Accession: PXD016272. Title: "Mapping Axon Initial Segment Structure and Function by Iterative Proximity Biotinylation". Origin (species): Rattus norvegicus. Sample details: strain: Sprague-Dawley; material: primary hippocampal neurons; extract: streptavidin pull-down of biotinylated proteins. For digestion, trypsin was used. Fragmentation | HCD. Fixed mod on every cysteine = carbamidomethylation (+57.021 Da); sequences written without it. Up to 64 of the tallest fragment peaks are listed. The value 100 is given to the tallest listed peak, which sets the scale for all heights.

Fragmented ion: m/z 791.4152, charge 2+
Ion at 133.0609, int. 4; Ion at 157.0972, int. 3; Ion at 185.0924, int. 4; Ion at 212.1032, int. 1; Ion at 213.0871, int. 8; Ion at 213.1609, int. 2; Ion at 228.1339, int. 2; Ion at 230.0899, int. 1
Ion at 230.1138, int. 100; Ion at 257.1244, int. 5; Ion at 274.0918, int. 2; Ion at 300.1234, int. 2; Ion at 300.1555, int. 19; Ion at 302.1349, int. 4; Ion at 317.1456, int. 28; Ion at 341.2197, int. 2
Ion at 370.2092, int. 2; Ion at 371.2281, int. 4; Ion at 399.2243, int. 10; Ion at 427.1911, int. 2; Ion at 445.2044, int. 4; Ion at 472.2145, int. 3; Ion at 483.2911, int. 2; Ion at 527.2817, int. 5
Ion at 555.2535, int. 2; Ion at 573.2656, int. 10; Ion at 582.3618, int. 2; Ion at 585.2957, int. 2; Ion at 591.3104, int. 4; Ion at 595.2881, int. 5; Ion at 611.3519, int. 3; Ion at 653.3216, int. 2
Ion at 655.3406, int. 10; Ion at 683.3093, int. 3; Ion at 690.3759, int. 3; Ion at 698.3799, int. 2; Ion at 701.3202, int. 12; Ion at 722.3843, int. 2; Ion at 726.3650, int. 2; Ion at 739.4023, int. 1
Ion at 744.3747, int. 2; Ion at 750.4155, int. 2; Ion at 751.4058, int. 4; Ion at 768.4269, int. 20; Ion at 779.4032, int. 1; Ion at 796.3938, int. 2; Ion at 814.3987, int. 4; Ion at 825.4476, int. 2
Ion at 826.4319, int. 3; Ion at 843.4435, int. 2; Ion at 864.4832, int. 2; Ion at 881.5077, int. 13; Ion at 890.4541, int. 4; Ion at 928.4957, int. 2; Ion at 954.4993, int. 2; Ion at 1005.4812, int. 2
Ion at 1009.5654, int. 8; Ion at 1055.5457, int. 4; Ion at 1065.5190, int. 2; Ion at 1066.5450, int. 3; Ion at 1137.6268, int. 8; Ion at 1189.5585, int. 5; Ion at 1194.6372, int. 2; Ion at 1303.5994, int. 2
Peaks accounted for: y1 +N (133.0609), y2 +P (230.1138), y3 +S (317.1456), y5 +GA (445.2044), y6 +Q (573.2656), y7 +Q (701.3202), y8 +L (814.3987), y10 +QL (1055.5457), b3 +ADI (300.1555), b4 +V (399.2243), b5 +Q (527.2817), b6 +Q (655.3406), b7 +L (768.4269), b8 +L (881.5077), b9 +Q (1009.5654), b10 +Q (1137.6268), b11 +G (1194.6372), y2-H2O (212.1032), y2-NH3 (213.0871), y5-H2O (427.1911), y6-H2O (555.2535), y7-H2O (683.3093), y8-H2O (796.3938), b7-H2O (750.4155), b7-NH3 (751.4058), b8-NH3 (864.4832), a4 (371.2281), internal SP-CO (157.0972), internal SP (185.0924), internal IV (213.1609), internal VQ (228.1339), internal QQ (257.1244), internal IVQ (341.2197), internal QQL (370.2092), internal QQLL (483.2911)
Rank 1: ADIVQQLLQQGASPN
Assignment confidence: almost certain, 99%
Formula: C67H112N20O24; Calculated mass: 1580.8158 Da; Protein: Ankyrin-3 (Ank3, O70511); Position in protein: 520-534; Species: Rattus norvegicus; Precursor neutral mass: 1580.816 Da